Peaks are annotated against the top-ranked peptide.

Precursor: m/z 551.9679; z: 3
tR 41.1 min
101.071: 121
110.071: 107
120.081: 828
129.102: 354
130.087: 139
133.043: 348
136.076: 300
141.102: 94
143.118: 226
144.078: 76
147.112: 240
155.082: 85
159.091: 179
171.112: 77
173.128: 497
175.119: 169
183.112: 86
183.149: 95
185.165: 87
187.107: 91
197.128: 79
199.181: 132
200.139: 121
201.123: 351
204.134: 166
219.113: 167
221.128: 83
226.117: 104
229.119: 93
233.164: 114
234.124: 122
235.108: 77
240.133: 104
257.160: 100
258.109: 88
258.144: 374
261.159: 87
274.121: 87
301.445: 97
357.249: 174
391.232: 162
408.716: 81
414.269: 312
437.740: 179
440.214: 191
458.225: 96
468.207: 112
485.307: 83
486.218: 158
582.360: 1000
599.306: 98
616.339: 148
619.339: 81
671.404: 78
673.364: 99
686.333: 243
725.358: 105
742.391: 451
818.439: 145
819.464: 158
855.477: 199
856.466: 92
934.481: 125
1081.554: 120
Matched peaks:
- y1-H2O, 129.102
- y1-NH3, 130.087
- imm(C(cam)), 133.043
- y1, 147.112
- a2, 173.128
- b2-H2O, 183.112
- b2, 201.123
- internal-PAG, 226.117
- internal-EGA, 258.109
- y3, 357.249
- y4, 414.269
- b5-H2O, 440.214
- b5, 458.225
- y5, 485.307
- y6, 582.360
- b7, 686.333
- y7-NH3, 725.358
- y7, 742.391
- y8, 855.477
Best match: TVEGALDILC(cam)PAGPIK
Probability correct: 99%
Runners-up: none found
Elemental formula: C73H124N18O23S | Calculated mass: 1652.8807 Da | Explained intensity: 44% | Backbone bonds with an ion: 10 of 15 | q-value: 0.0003 | From protein: Beta-galactosidase (GLB1, A0A3Q2ID54) | Species: Equus caballus

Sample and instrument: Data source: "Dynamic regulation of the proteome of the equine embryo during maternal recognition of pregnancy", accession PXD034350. The sample material stems from Equus caballus. Sample conditions: material: embryo (conceptus). The protease here was trypsin. Run on Q Exactive HF, fragmented with HCD.